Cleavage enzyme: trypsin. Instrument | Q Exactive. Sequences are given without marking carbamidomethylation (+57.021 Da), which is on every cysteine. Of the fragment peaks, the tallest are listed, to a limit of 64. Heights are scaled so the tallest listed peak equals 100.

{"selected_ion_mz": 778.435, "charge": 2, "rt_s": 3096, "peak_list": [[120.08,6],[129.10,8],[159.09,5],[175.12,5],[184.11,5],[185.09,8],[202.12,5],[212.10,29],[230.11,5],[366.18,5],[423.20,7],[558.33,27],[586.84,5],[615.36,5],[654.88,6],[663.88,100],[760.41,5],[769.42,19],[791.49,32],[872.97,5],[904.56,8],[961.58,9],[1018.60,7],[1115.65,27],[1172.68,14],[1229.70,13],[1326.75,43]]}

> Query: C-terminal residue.
It is arginine (R).

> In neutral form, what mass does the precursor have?
M = (m/z − 1.00728) × 2 = 1554.855 Da.

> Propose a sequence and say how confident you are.
QTPGGPGGITAALFLR
Match confidence: 99%
Close rivals: none

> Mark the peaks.
120.08 (imm F); 175.12 (y1); 202.12 (a2); 212.10 (b2-H2O); 230.11 (b2); 366.18 (b4-H2O); 423.20 (b5-H2O); 558.33 (y11++); 586.84 (y12++); 615.36 (y13++); 663.88 (y14++); 769.42 (precursor-H2O++); 904.56 (y8); 961.58 (y9); 1018.60 (y10); 1115.65 (y11); 1172.68 (y12); 1229.70 (y13); 1326.75 (y14)

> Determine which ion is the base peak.
Assignment for m/z 663.88: y14++, i.e. the last 14 residues (PGGPGGITAALFLR), charge 2+.

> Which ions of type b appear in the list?
b2.

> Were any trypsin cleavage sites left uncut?
It has none.